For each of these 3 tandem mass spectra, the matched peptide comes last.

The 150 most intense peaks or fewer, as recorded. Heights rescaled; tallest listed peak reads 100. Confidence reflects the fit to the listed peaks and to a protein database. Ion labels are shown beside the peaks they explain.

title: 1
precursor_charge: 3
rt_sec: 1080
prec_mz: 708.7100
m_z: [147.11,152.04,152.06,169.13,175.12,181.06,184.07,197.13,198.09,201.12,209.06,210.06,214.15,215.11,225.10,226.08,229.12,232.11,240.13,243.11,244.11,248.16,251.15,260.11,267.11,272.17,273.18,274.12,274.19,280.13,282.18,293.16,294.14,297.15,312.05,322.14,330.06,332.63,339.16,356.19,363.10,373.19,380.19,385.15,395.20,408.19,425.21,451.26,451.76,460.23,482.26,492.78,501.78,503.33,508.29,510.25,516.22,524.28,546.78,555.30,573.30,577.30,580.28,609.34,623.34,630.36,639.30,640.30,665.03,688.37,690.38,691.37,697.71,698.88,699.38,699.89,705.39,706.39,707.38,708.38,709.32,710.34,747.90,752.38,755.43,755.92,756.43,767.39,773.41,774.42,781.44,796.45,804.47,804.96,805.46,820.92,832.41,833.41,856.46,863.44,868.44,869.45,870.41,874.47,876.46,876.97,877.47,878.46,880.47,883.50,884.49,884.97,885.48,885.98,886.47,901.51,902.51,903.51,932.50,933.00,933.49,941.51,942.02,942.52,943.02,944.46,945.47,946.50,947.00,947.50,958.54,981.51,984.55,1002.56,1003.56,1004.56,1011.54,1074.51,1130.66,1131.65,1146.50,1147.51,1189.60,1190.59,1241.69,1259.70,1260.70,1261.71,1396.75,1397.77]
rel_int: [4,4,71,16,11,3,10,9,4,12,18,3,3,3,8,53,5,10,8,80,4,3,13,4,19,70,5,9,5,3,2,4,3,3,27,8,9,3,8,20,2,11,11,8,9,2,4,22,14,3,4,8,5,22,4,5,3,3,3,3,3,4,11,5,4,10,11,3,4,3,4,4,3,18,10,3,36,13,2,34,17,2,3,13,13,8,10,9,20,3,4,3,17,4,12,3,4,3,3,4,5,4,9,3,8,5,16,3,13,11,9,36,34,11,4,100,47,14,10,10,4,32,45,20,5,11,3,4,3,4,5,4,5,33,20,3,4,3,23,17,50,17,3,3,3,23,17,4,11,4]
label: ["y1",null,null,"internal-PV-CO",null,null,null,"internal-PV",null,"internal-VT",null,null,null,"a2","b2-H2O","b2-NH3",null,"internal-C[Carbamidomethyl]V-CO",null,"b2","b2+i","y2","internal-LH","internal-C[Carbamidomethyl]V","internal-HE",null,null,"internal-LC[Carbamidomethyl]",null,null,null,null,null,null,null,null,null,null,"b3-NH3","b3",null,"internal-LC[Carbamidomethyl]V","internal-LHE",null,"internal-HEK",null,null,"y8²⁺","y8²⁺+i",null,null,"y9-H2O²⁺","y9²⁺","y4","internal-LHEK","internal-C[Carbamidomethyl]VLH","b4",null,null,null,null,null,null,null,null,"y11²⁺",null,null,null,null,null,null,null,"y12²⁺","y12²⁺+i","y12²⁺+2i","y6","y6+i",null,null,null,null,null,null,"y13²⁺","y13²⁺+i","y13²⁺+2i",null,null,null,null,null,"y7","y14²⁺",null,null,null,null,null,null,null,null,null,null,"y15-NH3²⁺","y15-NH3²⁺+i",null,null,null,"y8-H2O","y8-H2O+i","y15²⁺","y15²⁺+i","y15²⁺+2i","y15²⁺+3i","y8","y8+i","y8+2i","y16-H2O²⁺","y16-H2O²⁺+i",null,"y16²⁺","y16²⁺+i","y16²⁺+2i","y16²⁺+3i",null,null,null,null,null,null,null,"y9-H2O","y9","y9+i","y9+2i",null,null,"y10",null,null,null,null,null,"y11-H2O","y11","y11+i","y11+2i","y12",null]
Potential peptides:
- NQLC[Carbamidomethyl]VLHEKTPVSDRVTK (firm)
Precursor neutral mass: 2123.108 Da

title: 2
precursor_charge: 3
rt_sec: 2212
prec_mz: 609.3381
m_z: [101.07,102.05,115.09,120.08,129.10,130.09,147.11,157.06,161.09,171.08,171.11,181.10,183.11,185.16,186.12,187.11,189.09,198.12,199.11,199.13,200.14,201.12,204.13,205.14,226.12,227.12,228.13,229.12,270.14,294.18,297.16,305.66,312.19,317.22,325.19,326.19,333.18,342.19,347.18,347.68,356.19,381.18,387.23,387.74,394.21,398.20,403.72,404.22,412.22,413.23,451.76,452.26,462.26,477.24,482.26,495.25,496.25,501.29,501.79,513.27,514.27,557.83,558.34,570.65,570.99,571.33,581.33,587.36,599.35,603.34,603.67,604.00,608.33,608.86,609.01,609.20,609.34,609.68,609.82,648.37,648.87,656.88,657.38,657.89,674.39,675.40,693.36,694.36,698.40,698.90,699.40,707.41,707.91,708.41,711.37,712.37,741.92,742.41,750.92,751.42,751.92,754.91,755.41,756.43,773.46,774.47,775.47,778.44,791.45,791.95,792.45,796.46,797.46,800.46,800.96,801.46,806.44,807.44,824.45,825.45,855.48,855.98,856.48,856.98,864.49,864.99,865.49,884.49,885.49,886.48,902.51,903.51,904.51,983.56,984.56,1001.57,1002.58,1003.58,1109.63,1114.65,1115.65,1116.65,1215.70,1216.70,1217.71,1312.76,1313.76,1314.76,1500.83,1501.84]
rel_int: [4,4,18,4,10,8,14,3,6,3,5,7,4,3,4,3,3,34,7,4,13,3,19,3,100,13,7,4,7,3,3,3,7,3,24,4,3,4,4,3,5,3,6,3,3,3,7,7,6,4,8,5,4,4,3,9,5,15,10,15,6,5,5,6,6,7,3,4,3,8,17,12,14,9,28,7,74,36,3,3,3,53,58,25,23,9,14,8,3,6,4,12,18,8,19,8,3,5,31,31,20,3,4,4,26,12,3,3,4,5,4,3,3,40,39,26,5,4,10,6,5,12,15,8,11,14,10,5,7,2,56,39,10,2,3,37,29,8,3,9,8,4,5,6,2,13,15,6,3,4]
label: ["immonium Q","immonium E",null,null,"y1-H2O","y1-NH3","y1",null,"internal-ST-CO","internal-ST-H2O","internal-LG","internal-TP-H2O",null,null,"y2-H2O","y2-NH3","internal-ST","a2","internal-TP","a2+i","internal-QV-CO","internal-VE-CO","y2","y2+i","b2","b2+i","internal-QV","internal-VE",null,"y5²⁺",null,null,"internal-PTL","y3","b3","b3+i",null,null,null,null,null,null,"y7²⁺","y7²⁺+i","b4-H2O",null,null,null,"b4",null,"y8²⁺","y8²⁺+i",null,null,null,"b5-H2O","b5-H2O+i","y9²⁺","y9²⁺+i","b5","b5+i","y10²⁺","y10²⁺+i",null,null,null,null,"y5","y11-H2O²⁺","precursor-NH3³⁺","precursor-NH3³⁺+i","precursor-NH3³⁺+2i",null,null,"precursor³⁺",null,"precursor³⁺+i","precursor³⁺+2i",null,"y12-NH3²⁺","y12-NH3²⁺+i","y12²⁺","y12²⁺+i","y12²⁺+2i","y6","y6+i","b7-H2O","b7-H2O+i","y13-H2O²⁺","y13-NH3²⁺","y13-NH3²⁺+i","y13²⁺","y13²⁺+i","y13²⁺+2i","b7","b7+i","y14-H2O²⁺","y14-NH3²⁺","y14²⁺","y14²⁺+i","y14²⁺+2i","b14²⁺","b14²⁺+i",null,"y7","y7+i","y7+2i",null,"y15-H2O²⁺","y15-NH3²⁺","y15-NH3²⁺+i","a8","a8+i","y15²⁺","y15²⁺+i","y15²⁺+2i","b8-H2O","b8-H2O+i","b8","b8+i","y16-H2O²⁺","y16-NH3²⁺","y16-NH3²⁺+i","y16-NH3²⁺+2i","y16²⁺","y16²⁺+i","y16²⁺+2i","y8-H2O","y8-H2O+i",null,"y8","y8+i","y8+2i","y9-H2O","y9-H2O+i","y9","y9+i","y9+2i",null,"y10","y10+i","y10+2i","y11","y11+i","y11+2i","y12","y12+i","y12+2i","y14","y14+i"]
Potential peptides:
- PQVSTPTLVEVSRNLGK selected as M+1 (good)
Precursor neutral mass: 1824.992 Da (M+1 peak)

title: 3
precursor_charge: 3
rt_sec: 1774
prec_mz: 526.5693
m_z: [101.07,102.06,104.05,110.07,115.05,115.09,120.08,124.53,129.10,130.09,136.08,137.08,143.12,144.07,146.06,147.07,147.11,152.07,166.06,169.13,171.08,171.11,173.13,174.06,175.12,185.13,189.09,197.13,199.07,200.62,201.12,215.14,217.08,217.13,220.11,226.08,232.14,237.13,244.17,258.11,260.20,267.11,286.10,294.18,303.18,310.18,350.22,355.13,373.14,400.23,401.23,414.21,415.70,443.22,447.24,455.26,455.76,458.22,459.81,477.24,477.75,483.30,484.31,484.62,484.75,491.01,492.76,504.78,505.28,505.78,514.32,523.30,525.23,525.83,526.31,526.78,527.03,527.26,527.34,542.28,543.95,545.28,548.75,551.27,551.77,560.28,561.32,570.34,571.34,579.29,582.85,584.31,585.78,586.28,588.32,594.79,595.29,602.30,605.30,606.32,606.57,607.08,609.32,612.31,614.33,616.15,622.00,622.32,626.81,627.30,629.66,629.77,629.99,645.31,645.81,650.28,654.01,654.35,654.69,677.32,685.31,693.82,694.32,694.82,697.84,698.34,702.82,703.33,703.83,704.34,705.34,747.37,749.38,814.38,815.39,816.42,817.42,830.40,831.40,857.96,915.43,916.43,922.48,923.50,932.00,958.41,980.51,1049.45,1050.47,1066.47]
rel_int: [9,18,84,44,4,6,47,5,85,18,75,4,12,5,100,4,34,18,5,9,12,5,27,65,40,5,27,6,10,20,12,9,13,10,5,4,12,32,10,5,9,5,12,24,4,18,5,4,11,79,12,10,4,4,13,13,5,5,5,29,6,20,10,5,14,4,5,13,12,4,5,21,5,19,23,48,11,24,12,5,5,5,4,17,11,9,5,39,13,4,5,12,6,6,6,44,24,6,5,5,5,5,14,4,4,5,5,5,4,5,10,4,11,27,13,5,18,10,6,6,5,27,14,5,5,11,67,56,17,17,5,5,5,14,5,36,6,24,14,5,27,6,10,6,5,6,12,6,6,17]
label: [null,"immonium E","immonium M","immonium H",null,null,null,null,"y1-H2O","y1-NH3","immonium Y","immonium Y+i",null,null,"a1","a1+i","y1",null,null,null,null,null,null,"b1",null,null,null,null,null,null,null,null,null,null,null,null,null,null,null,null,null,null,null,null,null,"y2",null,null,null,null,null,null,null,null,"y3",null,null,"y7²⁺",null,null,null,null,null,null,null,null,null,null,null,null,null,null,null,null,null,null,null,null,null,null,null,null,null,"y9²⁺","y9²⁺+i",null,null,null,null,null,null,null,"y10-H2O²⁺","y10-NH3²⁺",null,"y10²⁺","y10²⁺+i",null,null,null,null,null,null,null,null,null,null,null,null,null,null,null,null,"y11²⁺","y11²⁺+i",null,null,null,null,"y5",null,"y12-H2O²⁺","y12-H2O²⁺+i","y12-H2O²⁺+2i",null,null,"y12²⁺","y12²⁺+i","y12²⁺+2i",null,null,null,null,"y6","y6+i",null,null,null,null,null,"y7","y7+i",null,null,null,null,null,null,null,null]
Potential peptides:
- [Acetyl]-MDTSSVTHTEHYK (firm)
Precursor neutral mass: 1576.686 Da

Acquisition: Organism(s): Homo sapiens. Note that fragmentation was by HCD.